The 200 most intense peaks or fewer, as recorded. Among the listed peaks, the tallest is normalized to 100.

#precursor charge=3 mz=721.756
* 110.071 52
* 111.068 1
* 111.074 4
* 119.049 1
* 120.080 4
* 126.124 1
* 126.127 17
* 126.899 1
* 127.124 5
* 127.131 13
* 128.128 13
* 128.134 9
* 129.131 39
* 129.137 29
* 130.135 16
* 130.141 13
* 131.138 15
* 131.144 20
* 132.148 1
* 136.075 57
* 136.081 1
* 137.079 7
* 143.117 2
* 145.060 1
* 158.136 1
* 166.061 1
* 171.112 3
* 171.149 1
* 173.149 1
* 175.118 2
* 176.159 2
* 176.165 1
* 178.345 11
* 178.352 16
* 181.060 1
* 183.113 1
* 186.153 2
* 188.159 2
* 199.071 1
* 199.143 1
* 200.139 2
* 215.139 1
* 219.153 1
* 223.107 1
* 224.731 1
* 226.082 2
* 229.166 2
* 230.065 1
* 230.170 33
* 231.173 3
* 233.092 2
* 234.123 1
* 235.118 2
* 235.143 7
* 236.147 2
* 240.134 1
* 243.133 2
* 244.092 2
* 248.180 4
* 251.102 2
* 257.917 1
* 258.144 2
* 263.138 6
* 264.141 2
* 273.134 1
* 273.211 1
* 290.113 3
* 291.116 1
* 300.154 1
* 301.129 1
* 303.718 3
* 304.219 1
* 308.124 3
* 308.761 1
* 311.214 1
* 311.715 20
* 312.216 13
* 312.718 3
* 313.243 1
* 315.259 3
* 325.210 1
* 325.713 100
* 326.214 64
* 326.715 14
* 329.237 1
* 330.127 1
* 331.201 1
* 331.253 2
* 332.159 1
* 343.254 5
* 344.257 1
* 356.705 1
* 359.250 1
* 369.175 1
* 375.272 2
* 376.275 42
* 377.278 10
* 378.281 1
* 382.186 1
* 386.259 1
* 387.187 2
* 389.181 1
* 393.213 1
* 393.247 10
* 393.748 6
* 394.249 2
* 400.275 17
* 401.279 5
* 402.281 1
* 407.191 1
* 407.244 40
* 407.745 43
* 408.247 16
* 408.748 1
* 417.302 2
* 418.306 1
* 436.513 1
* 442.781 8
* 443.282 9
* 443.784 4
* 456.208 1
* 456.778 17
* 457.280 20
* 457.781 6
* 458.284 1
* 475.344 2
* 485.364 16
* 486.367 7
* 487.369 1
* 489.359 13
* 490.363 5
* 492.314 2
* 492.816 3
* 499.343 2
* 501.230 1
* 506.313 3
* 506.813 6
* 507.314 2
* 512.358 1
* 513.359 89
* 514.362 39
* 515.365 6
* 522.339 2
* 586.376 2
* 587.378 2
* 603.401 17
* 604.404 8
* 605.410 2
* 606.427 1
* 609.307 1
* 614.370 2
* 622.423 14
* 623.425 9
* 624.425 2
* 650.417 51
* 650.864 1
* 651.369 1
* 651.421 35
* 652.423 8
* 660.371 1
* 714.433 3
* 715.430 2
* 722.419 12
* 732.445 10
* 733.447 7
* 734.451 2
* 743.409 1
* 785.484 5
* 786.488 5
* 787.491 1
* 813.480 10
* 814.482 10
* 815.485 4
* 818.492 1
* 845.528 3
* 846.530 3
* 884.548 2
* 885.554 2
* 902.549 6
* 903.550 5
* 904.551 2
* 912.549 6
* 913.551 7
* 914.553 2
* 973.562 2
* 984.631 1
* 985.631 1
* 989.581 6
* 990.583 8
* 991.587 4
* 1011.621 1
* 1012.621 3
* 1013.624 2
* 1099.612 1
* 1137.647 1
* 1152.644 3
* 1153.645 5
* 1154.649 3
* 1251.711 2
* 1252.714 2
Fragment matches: y1 376.28; y2 489.36; y3 603.40; y4 732.45; y5 845.53; y6 902.55; y7 989.58; y8 1152.64; y9 1251.71; b1 343.25; b2 400.28; b3 513.36; b4 650.42; b4^2 325.71; b5 813.48; b5^2 407.24; b6 912.55; b6^2 456.78; b7 1011.62; b7^2 506.31; y1-NH3 359.25; y3-NH3 586.38; y4-H2O 714.43; b10-H2O^2 650.86; a1 315.26; a3 485.36; a4 622.42; a5 785.48; internal-GL-CO 143.12; internal-SG 145.06; internal-GL 171.11; internal-VV-CO 171.15; internal-VV 199.14; internal-LE-CO 215.14; internal-YS-CO 223.11; internal-EN-H2O 226.08; internal-YS-H2O 233.09; internal-YV-CO 235.14; internal-SGL-H2O 240.13; internal-LE 243.13; internal-EN 244.09; internal-YS 251.10; internal-SGL 258.14; internal-YV 263.14; internal-HY-CO 273.13; internal-YSG-H2O 290.11; internal-GLE 300.15; internal-HY 301.13; internal-YSG 308.12; internal-SGLE 387.19; internal-VYSG 407.19; immonium H 110.07; immonium Y 136.08; whole tag 230.17; reporter ion 126.12; reporter ion 126.13; reporter ion 127.12; reporter ion 127.13; reporter ion 128.13; reporter ion 128.13; reporter ion 129.13; reporter ion 129.14; reporter ion 130.14; reporter ion 130.14; reporter ion 131.14; reporter ion 131.14; immonium H+i 111.07; reporter ion+i 132.15; immonium Y+i 137.08; whole tag+i 231.17; internal-YV-CO+i 236.15; internal-YV+i 264.14; internal-YSG-H2O+i 291.12; b4^2+i 326.21; b4^2+2i 326.72; b1+i 344.26; y1+i 377.28; y1+2i 378.28; b2+i 401.28; b2+2i 402.28; b6^2+i 457.28; b6^2+2i 457.78; b6^2+3i 458.28; a3+i 486.37; a3+2i 487.37; y2+i 490.36; b3+i 514.36; b3+2i 515.37; y3-NH3+i 587.38; y3+i 604.40; y3+2i 605.41; a4+i 623.43; a4+2i 624.43; b10-H2O^2+i 651.37; b4+i 651.42; b4+2i 652.42; y4-H2O+i 715.43; y4+i 733.45; y4+2i 734.45; b5+i 814.48; b5+2i 815.49; y5+i 846.53; y6+i 903.55; y6+2i 904.55; b6+i 913.55; b6+2i 914.55; y9+i 1252.71
Plausible peptides:
- (+229.16)-LGLHYVVYSGLENIK(+229.16): almost certain, 99%
Modifications: a TMT 6/10/11-plex tag on the N-terminus and a TMT 6/10/11-plex tag on K15
Intensity explained: 79%
Cleavages seen: 14 of 14
Protein: NmrA-like family domain-containing protein 1 (NMRAL1, Q9HBL8)
Order taken from the database: none

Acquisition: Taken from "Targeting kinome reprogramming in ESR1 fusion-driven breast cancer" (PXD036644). Organisms in this study: Homo sapiens and Mus musculus. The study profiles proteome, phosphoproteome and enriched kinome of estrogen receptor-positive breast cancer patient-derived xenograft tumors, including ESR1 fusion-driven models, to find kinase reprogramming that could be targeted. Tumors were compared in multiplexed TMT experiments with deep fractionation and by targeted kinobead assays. Cryo-pulverized tumors lysed in 8M urea, LysC/trypsin digested, TMT11 labelled, high-pH RP fractionated (96 to 25 fractions); Fe-NTA phosphopeptide enrichment; Easy-nLC 1200 with Orbitrap Fusion Lumos, HCD. The proteins had been digested by trypsin. Ions fragmented via HCD.